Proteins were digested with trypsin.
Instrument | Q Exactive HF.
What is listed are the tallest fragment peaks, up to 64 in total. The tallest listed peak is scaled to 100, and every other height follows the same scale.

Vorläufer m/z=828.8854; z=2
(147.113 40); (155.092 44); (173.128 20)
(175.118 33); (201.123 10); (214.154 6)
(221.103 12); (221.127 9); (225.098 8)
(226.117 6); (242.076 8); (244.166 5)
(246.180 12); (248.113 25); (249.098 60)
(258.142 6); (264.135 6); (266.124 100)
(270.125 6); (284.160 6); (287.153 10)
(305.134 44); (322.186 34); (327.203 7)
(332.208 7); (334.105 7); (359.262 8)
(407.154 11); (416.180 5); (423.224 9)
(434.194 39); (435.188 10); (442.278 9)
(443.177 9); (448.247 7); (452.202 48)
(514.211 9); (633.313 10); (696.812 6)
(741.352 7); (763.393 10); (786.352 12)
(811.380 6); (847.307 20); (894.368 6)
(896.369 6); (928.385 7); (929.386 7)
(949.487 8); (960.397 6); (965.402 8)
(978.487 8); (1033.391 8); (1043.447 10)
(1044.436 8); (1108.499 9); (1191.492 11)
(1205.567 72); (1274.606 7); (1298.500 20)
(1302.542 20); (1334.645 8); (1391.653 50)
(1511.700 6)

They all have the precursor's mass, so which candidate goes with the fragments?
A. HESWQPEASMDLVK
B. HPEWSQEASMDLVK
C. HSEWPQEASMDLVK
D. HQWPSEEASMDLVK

The peptide is HQWPSEEASMDLVK (D).

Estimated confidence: firm
Peak identities: [(147.113, "y1"), (246.180, "y2"), (248.113, "b2-18"), (249.098, "b2-17"), (266.124, "b2"), (334.105, "internal SMD"), (359.262, "y3"), (434.194, "b3-18"), (443.177, "internal PSEE"), (452.202, "b3"), (514.211, "internal PSEEA"), (763.393, "y7"), (894.368, "b7"), (965.402, "b8"), (1108.499, "y10"), (1205.567, "y11"), (1298.500, "b11"), (1391.653, "y12")]